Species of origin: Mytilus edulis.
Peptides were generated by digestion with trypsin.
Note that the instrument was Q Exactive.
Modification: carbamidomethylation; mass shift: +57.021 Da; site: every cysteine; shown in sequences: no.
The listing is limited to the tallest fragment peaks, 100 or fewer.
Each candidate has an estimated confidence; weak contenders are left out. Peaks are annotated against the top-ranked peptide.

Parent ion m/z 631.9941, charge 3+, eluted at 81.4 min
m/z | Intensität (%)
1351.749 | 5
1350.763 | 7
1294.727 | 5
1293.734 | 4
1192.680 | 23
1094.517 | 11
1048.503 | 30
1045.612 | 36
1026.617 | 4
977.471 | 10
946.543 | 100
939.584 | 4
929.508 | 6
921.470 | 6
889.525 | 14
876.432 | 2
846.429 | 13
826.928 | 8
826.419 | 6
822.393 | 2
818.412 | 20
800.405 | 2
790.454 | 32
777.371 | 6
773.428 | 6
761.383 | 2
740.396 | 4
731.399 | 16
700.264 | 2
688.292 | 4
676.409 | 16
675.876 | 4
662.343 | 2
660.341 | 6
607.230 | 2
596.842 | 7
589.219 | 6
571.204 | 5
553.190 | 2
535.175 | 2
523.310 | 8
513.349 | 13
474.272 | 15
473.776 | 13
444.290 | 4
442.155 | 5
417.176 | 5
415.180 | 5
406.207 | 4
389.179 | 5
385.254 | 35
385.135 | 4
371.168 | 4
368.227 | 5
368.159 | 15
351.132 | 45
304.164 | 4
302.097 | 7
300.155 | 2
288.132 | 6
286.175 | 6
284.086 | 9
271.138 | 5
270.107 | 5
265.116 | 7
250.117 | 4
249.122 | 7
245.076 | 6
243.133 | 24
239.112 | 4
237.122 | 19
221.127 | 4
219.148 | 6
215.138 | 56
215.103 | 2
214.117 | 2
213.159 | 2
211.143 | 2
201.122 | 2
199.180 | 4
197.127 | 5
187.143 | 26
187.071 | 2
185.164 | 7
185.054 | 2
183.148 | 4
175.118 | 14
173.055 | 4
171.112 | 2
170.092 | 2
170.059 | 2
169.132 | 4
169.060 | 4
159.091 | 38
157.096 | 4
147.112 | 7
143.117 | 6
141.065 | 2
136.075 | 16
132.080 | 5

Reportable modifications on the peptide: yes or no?
No modifications to list.

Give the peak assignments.
- y(8), 946.543
- a(2), 215.138
- y(9), 1045.612
- y(3), 385.254
- y(6), 790.454
- b(2), 243.133
- y(10), 1192.680
- y(13)-H2O++, 731.399
- y(5), 676.409
- Y immonium, 136.075
- y(7), 889.525
- y(1), 175.118
- y(8)++, 473.776
- y(4), 513.349
- EGD-H2O internal, 284.086
- y(9)++, 523.310
- y(15)++ M+1, 826.928
- y(12), 1350.763
- TF internal, 249.122
- EGD internal, 302.097
- y(10)++, 596.842
- y(15)++, 826.419
- y(8)-NH3, 929.508
- y(6)-NH3, 773.428
- DE internal, 245.076
- y(3)-NH3, 368.227
- y(11) M+1, 1294.727
- b(4), 415.180
- GVN internal, 271.138
- y(11), 1293.734
- y(13)++, 740.396
- PI-CO internal, 183.148
- TF-CO internal, 221.127
- y(12)++, 675.876
- NYK internal, 406.207
- VG internal, 157.096
- GD internal, 173.055
- EG-H2O internal, 169.060
- FVG internal, 304.164
- PI internal, 211.143
- EG internal, 187.071
- b(3), 300.155
- VN internal, 214.117

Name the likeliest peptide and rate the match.
LEGDEGTFVGVNYKPIR, 99%

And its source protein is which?
Uncharacterized protein (MEDL_24036, A0A8S3RNQ2), residues 311 to 327.